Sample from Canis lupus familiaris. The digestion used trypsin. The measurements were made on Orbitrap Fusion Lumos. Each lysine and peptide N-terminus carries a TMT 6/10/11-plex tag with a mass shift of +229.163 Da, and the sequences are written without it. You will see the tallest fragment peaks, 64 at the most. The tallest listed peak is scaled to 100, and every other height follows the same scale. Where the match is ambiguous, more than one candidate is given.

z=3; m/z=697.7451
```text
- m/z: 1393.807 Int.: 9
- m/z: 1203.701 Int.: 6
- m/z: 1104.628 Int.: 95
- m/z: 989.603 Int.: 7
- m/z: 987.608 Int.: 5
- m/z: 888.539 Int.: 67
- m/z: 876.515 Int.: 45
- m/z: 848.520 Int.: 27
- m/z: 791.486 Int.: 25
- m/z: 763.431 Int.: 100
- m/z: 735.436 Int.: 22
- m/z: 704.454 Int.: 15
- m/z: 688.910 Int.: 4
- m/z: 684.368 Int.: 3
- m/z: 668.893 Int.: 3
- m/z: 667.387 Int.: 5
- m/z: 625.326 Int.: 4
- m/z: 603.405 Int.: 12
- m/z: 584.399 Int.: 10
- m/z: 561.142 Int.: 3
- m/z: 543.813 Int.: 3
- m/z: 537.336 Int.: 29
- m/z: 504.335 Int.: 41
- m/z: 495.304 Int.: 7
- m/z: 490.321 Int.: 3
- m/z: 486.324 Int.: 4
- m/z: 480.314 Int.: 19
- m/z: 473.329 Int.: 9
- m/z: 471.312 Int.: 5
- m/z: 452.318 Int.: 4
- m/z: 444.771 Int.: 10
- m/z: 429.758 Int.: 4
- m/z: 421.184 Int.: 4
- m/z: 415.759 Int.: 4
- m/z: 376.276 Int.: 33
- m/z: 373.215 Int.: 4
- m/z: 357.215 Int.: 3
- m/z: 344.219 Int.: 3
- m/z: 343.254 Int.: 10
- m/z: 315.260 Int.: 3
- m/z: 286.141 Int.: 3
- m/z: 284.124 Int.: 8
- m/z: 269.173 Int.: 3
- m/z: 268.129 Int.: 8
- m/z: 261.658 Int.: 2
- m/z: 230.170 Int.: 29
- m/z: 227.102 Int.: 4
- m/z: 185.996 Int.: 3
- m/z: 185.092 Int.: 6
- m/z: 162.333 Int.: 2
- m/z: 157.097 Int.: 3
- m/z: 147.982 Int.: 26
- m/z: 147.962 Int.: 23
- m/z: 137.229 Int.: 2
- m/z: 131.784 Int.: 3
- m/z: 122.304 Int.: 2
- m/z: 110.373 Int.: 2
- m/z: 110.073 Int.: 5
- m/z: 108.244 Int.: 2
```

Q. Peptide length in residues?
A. 15 residues.

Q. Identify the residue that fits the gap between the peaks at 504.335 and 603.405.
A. A residue mass of 99.068, that of valine (V), matches the observed gap of 99.070.

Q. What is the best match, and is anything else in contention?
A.
  LHGPEILDVPSTVQK: 99%

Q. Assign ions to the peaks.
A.
376.28: y1
504.34: y2
603.41: y3
704.45: y4
791.49: y5
888.54: y6
444.77: y6^2
987.61: y7
343.25: b1
480.31: b2
537.34: b3
269.17: b3^2
763.43: b5
876.52: b6
989.60: b7
495.30: b7^2
1104.63: b8
1203.70: b9
486.32: y2-18
344.22: y4-17^2
373.22: b5-18^2
429.76: b6-18^2
543.81: b8-18^2
315.26: a1
452.32: a2
735.44: a5
848.52: a6
157.10: internal-PS-28
185.09: internal-PS
227.10: internal-PE
268.13: internal-PST-18
284.12: internal-GPE
286.14: internal-PST
421.18: internal-HGPE
110.07: imm(H)
230.17: intact tag

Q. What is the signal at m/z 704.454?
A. It is y4 at m/z 704.454: the last 4 residues (TVQK), charge 1+.

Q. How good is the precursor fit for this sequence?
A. Calc. m/z 697.7453, error -0.3 ppm.

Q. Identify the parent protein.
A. Fibronectin (A0A8C0RP51), residues 1278 to 1292 (not unique: other genes encoding it, 2).